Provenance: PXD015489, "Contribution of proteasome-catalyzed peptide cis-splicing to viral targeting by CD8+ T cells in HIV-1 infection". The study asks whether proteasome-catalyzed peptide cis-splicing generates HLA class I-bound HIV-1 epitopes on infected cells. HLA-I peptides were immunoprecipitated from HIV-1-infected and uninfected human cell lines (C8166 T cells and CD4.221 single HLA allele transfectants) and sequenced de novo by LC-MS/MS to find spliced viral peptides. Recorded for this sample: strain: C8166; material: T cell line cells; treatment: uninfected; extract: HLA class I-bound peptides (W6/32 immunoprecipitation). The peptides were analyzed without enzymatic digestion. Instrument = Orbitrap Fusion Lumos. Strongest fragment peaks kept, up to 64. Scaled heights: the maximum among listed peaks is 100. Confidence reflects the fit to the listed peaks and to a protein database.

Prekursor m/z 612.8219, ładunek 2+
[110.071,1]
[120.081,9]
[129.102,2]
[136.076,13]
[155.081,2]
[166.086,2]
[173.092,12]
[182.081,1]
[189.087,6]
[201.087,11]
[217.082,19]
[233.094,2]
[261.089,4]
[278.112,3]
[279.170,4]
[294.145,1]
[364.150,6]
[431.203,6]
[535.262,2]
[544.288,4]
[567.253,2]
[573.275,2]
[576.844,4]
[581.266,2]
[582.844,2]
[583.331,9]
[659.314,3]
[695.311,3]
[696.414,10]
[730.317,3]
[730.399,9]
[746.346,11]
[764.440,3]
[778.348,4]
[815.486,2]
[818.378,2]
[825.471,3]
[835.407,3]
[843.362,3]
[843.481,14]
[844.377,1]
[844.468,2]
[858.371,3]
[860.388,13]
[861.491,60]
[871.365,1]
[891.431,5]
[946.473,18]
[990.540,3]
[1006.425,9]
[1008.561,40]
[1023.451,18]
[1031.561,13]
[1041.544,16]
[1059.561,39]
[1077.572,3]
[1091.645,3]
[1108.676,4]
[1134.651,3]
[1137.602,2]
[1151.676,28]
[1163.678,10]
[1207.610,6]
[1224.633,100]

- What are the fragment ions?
  1224.633: precursor
861.491: y7
1008.561: y8
1059.561: b9
217.082: b2
946.473: b8
1041.544: b9-18
843.481: y7-18
1031.561: a9
696.414: PSRNKL internal
583.331: PSRNK internal
120.081: F immonium
189.087: a2
364.150: b3
279.170: y2
764.440: y6
166.086: y1
844.468: y7-17
818.378: b7
1137.602: y9

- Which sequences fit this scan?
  {"SEFPSRNKLF": 0.99}
Looks chimeric with: AEYNSDLHQF (2+), giving b2 201.087, y2 294.145, y3 431.203, y4 544.288, y5 659.314, y6 746.346, y7 860.388, y8 1023.451